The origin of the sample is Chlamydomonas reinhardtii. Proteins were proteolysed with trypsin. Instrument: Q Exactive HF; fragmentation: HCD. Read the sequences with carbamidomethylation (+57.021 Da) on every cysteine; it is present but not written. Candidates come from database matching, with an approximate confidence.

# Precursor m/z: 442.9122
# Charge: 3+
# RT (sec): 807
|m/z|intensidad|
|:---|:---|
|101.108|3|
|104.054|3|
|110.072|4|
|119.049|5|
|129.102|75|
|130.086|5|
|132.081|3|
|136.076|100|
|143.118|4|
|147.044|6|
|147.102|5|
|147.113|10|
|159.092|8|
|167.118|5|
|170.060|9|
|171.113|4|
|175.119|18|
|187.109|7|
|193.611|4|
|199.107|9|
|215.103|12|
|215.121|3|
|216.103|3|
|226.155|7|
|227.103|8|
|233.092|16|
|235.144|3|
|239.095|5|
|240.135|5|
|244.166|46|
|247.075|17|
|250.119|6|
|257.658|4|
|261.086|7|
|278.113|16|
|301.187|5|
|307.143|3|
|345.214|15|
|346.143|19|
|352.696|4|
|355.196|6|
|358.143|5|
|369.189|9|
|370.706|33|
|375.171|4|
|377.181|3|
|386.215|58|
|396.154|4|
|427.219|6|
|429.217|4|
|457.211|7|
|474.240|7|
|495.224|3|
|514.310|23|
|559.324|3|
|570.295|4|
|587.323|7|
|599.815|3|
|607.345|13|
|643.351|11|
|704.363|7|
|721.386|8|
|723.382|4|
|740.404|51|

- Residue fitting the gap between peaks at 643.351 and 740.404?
  gap=97.053; residue=proline (P); residue mass=97.053

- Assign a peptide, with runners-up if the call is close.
  1. KMDVLPEKPNR | 99%

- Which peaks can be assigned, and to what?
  {"175.119": "y1", "386.215": "y3", "193.611": "y3^2+", "514.310": "y4", "257.658": "y4^2+", "643.351": "y5", "740.404": "y6", "370.706": "y6^2+", "599.815": "y10^2+", "375.171": "b3", "474.240": "b4", "587.323": "b5", "369.189": "y3-17", "723.382": "y6-17", "358.143": "b3-17", "457.211": "b4-17", "570.295": "b5-17", "101.108": "a1", "559.324": "a5", "346.143": "int(MDV)", "355.196": "int(PEK)", "104.054": "imm. M"}

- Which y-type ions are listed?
  y1, y3, y4, y5, y6 and y10.